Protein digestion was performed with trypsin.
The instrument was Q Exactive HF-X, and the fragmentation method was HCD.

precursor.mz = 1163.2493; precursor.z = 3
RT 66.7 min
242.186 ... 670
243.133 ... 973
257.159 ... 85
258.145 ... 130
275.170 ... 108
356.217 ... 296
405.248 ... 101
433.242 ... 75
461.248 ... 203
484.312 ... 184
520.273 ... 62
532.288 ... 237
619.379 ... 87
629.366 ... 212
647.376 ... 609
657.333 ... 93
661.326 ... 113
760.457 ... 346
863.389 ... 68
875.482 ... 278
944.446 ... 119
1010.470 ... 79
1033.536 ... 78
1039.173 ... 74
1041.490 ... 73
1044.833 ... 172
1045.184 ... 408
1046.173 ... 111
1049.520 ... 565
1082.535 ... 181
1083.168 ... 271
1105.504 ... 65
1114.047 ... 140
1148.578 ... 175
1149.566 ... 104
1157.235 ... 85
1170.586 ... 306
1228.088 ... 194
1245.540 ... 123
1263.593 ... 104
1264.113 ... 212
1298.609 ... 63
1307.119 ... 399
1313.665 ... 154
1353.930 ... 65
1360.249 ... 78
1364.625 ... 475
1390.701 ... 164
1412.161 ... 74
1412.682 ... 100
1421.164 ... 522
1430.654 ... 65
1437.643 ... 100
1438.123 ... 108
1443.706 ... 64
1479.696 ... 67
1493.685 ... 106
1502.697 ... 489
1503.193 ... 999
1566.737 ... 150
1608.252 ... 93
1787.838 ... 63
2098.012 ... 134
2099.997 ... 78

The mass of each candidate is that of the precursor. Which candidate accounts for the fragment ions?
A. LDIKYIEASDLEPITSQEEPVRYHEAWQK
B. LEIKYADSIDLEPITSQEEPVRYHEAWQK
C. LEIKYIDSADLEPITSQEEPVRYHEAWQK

Result: C, LEIKYIDSADLEPITSQEEPVRYHEAWQK. The b and y ion matches total 17 for A, 22 for B and 27 for C.

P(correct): 99%
Peak assignments:
m/z 1503.193: y25(2+)+i
m/z 243.133: b2
m/z 242.186: int. IK
m/z 647.376: b5
m/z 1049.520: y17(2+)
m/z 1421.164: y24(2+)
m/z 1502.697: y25(2+)
m/z 1364.625: y23(2+)
m/z 1307.119: y22(2+)
m/z 760.457: b6
m/z 1170.586: y19(2+)
m/z 356.217: b3
m/z 875.482: b7
m/z 532.288: y4
m/z 629.366: b5-H2O
m/z 461.248: y3
m/z 1228.088: y20(2+)
m/z 484.312: b4
m/z 1082.535: y27(3+)
m/z 1148.578: b10
m/z 1390.701: b12
m/z 1313.665: y10
m/z 1566.737: y26(2+)
m/z 1114.047: y18(2+)
m/z 2098.012: y17
m/z 258.145: y2-NH3
m/z 944.446: y15(2+)
m/z 661.326: y5
m/z 275.170: y2
m/z 1493.685: y25-H2O(2+)
m/z 1263.593: y21(2+)
m/z 405.248: int. IKY
m/z 1412.682: y24-NH3(2+)
m/z 657.333: y10(2+)
m/z 619.379: a5
m/z 1157.235: precursor-H2O(3+)
m/z 257.159: y2-H2O
m/z 1033.536: b9
m/z 1412.161: y24-H2O(2+)
m/z 1105.504: y18-NH3(2+)
m/z 1298.609: y22-NH3(2+)
m/z 520.273: int. KYID